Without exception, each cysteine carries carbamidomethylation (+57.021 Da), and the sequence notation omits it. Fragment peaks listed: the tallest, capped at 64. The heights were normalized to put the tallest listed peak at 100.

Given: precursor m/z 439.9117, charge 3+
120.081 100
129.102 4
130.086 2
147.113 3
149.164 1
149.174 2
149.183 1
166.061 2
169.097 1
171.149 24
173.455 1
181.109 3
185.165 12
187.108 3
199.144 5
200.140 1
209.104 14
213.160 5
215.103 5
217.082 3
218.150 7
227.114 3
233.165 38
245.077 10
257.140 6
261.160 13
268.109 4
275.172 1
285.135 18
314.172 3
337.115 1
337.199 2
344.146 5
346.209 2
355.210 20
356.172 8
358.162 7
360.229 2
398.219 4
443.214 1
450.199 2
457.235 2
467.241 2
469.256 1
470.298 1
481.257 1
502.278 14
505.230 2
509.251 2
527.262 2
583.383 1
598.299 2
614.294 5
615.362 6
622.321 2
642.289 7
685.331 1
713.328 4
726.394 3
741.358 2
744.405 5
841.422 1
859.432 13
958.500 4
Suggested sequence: FLVVDEIFHAK (0.99)
Precursor mass error: +0.3 ppm | Intensity explained: 87% | Cleavages seen: 9 of 10 | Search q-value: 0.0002 | Precursor neutral mass: 1316.713 Da | Residues the ladder does not order: F1-L2
Explained peaks: imm. F = 120.081, y(1)-H2O = 129.102, y(1)-NH3 = 130.086, y(1) = 147.113, internal-VV-CO = 171.149, internal-HA-CO = 181.109, internal-LV-CO = 185.165, internal-VD-CO = 187.108, internal-VV = 199.144, y(2)-H2O = 200.140, internal-HA = 209.104, internal-LV = 213.160, internal-VD = 215.103, internal-DE-CO = 217.082, y(2) = 218.150, a(2) = 233.165, internal-DE = 245.077, internal-FH-CO = 257.140, b(2) = 261.160, internal-FH = 285.135, internal-VVD = 314.172, y(3)-H2O = 337.199, internal-VDE = 344.146, y(3) = 355.210, internal-FHA = 356.172, internal-DEI = 358.162, b(3) = 360.229, internal-IFH = 398.219, internal-VVDE = 443.214, internal-IFHA = 469.256, y(4) = 502.278, internal-DEIF = 505.230, internal-EIFH = 527.262, y(5) = 615.362, y(6)-H2O = 726.394, y(6) = 744.405, y(7)-H2O = 841.422, y(7) = 859.432, y(8) = 958.500

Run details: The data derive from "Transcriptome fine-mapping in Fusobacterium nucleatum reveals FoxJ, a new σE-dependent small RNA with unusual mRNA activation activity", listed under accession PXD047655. Material from Fusobacterium nucleatum subsp. nucleatum ATCC 23726 was analysed. The sample: strain: ATCC 23726; material: cells; genome: NZ_CP028109.1. The digest was prepared with trypsin. The mass spectrometer used was Orbitrap Fusion, with HCD as the fragmentation method.